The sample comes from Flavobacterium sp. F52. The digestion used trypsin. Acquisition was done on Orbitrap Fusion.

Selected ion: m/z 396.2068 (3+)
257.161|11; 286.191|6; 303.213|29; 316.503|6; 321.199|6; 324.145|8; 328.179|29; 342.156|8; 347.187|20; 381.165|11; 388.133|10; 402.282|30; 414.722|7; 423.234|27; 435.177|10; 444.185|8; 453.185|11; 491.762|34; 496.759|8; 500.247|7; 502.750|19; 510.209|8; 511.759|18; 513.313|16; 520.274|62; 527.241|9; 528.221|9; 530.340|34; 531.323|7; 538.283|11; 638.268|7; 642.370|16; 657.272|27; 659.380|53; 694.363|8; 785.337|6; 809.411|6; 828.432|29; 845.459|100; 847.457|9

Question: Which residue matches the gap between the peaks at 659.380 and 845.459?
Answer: The interval measures 186.079 and matches tryptophan (W), residue mass 186.079.

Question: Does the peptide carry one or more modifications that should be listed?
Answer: No, none to report.

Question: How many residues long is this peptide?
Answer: Length: 9 residues.

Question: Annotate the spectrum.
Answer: y(4)-NH3++ = 257.161, y(2)-NH3 = 286.191, y(2) = 303.213, b(3)-H2O = 324.145, y(7)+++ = 328.179, b(3) = 342.156, y(8)+++ = 347.187, GHW internal = 381.165, y(3) = 402.282, y(6)-NH3++ = 414.722, y(6)++ = 423.234, HWE-H2O internal = 435.177, WEQ internal = 444.185, HWE internal = 453.185, y(7)++ = 491.762, GHWE internal = 510.209, y(8)-NH3++ = 511.759, y(4)-NH3 = 513.313, y(8)++ = 520.274, y(4) = 530.340, b(5) = 657.272, y(5) = 659.380, b(6) = 785.337, y(6)-NH3 = 828.432, y(6) = 845.459

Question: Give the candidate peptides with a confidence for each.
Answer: FGHWEQVKR
Conf.: near certain, 99%